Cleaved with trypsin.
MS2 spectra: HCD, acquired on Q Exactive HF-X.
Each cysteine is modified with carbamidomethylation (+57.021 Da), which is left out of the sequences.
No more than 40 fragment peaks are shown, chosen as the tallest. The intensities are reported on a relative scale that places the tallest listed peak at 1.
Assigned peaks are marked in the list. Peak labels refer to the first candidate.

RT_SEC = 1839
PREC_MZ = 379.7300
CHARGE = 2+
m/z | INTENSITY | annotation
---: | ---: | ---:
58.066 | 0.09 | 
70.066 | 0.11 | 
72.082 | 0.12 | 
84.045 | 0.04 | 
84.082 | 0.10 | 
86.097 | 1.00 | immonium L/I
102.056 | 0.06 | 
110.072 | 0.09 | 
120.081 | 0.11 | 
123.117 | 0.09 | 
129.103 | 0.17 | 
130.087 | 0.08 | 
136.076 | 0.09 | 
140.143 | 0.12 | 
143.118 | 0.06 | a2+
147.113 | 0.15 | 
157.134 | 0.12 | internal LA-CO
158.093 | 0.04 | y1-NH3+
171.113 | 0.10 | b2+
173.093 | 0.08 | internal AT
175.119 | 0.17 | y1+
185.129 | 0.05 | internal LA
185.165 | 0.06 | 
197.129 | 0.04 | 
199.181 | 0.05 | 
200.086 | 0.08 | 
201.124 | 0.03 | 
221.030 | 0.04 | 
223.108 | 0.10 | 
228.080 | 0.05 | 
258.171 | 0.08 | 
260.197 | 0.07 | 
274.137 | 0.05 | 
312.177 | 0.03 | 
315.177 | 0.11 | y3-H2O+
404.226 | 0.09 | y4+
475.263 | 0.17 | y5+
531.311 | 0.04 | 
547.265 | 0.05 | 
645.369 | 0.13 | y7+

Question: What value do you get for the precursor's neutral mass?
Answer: The m/z less the proton mass (1.00728), all multiplied by 2, is 757.445 Da.

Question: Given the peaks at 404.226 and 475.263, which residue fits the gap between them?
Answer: Spacing 71.037 -> alanine (A), residue mass 71.037.

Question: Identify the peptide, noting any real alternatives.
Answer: IGLAATGR
Estimated probability: 90%
Not ruled out: IGLTQAR, probability 5%